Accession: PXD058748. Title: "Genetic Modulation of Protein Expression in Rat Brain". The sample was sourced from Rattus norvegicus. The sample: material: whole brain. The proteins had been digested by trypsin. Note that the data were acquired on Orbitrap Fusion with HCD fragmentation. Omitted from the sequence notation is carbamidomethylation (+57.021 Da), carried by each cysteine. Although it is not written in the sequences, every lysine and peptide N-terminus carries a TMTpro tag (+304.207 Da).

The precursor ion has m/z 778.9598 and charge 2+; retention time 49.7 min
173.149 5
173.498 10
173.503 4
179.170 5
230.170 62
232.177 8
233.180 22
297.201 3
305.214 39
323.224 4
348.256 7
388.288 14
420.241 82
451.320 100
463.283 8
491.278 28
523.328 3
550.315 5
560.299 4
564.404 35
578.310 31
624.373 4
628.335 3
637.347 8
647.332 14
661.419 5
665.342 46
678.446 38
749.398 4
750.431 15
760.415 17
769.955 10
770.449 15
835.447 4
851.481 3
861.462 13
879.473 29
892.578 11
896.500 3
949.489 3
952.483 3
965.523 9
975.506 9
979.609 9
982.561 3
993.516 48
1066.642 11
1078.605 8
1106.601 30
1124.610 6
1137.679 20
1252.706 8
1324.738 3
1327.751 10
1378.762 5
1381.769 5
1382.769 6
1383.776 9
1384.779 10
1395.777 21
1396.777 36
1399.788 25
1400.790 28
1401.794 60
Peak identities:
mz,ion
305.21,whole tag
420.24,b1+
451.32,y1+
463.28,a2+
491.28,b2+
550.32,a3+
560.30,b3-H2O+
564.40,y2+
578.31,b3+
637.35,a4+
647.33,b4-H2O+
661.42,y3-NH3+
665.34,b4+
678.45,y3+
760.42,b5-H2O+
769.96,prec-H2O++
770.45,prec-NH3++
851.48,a6+
861.46,b6-H2O+
879.47,b6+
892.58,y5+
965.52,a7+
975.51,b7-H2O+
979.61,y6+
993.52,b7+
1066.64,y7+
1078.61,a8+
1106.60,b8+
1137.68,y8+
Putative peptide: DASSLTNLK (confidence 0.99)
Mods: only the fixed ones; Explained intensity: 62%; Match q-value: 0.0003; Order not shown by the fragments: L5-T6